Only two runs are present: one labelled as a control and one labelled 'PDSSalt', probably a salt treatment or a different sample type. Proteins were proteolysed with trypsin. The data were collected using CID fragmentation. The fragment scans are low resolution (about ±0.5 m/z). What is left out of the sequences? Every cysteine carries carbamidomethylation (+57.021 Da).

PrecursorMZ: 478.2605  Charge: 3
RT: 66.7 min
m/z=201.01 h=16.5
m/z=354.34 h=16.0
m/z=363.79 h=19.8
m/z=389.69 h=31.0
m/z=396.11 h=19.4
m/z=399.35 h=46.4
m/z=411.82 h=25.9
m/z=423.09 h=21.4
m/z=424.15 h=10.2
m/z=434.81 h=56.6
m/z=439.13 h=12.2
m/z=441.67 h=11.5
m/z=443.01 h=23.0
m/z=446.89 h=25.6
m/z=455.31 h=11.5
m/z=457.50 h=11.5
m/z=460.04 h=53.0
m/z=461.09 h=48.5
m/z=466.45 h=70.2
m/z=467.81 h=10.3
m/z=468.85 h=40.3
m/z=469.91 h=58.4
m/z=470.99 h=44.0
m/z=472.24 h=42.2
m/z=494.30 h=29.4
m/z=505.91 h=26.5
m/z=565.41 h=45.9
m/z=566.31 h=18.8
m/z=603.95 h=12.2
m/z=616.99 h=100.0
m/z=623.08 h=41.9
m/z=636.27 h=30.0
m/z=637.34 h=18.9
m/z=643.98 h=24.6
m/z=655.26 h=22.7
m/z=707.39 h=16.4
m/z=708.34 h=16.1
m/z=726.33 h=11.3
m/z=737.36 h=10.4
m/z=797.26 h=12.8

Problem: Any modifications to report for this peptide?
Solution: No.

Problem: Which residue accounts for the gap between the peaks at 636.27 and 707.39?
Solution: The distance between the peaks is 71.12, which fits the residue mass of alanine (A), 71.04.

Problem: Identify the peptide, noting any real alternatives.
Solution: VTPEEVAAAAAYLK
Probability correct: 0.99

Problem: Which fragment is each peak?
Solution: y12++ (616.99) | b9++ (434.81) | b8++ (399.35) | y5 (565.41) | precursor-H2O+++ (472.24) | y8++ (389.69) | y6 (636.27) | y4 (494.30) | b11++ (505.91) | b13++ (643.98) | b6 (655.26) | y3 (423.09) | b7++ (363.79) | y5 isotope (566.31) | b2 (201.01) | y7 (707.39) | y7++ (354.34) | b8 (797.26) | y9++ (439.13) | b7 (726.33)